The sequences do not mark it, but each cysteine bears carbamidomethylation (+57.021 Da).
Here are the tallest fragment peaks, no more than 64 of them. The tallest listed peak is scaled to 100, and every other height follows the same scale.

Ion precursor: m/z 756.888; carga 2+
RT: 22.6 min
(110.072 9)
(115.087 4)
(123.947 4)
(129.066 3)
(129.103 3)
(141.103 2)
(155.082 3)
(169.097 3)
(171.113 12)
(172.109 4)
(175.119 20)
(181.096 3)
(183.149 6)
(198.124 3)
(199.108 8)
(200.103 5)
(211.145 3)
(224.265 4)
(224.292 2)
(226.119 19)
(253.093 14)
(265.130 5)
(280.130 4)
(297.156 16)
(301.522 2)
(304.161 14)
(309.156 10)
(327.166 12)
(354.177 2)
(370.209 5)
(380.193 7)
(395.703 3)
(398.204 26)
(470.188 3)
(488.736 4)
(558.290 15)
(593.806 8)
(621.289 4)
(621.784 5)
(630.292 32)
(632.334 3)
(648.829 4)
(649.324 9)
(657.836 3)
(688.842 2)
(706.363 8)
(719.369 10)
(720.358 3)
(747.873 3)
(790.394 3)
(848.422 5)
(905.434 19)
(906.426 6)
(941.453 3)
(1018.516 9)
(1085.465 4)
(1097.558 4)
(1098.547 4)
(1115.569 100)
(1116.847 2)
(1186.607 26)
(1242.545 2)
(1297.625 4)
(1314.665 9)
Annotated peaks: y10 = 1115.569; y11 = 1186.607; b4 = 398.204; y1 = 175.119; int PQ = 226.119; y8 = 905.434; int PQA = 297.156; y10(2+) = 558.290; y2 = 304.161; b3 = 327.166; a2 = 171.113; b3-18 = 309.156; y6 = 719.369; y12-17(2+) = 649.324; y12 = 1314.665; y9 = 1018.516; y11(2+) = 593.806; b2 = 199.108; y13(2+) = 706.363; b4-18 = 380.193; int PL-28 = 183.149; a4 = 370.209; int QA = 200.103; int QA-28 = 172.109; y10-18 = 1097.558; y10-17 = 1098.547; y12-18(2+) = 648.829; b2-18 = 181.096; int PL = 211.145; y5 = 632.334; int AP = 169.097; y12(2+) = 657.836; int PQ-28 = 198.124; int AP-28 = 141.103
Possible sequences: {"TPQAPLGESAKEER": "99%"}
Elemental formula: C63H105N19O24
Theoretical neutral mass: 1511.7580 Da
Explained intensity: 74%
Bond coverage: 10 of 13
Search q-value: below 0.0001
Taxon: Streptomyces peucetius
Precursor neutral mass: 1511.761 Da

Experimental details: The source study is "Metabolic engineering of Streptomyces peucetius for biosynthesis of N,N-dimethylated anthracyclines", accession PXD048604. Taxonomy: Streptomyces peucetius subsp. caesius. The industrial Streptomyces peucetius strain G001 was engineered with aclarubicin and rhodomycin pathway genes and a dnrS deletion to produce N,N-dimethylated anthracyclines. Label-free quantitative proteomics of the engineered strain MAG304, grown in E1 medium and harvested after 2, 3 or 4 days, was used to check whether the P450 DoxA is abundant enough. Digestion: trypsin. Run on Q Exactive HF, fragmented with HCD.